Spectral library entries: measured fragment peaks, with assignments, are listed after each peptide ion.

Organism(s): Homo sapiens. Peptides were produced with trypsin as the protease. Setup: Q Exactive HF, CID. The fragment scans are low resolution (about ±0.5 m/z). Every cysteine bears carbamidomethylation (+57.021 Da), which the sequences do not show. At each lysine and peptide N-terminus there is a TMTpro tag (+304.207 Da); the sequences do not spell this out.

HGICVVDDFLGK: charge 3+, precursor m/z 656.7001
321.20	2	?
386.95	3	?
391.32	2	?
418.25	2	?
419.27	3	?
420.27	3	?
421.29	2	?
436.47	5	?
451.32	11	y1
452.28	3	y1 M+1
485.85	4	b6++
490.41	2	y2-H2O
491.37	4	?
492.37	3	?
507.34	2	?
508.35	42	y2
509.30	13	y2 M+1
510.31	2	?
524.45	2	?
543.42	6	b7++
544.13	2	?
565.49	2	?
579.90	9	?
581.32	4	?
591.55	2	?
601.06	22	b8++
602.03	4	?
604.72	2	?
612.32	3	b3
613.20	2	?
619.33	2	?
621.42	16	y3
622.36	5	y3 M+1
624.64	2	?
625.45	2	?
634.57	2	?
639.35	10	?
640.40	2	?
642.43	1	?
645.23	2	?
646.41	2	?
648.09	12	?
650.78	2	?
660.78	3	?
674.31	16	b9++
674.98	27	?
717.16	5	?
722.46	2	?
729.89	3	?
731.18	45	b10++
731.92	9	?
735.48	100	y10++
736.70	2	?
759.73	14	b11++
760.54	2	?
768.52	3	y4
769.50	2	y4 M+1
822.47	2	?
862.42	2	?
869.13	4	?
883.57	2	?
884.48	2	?
888.53	3	?
998.54	2	?
Posterior probability: 99%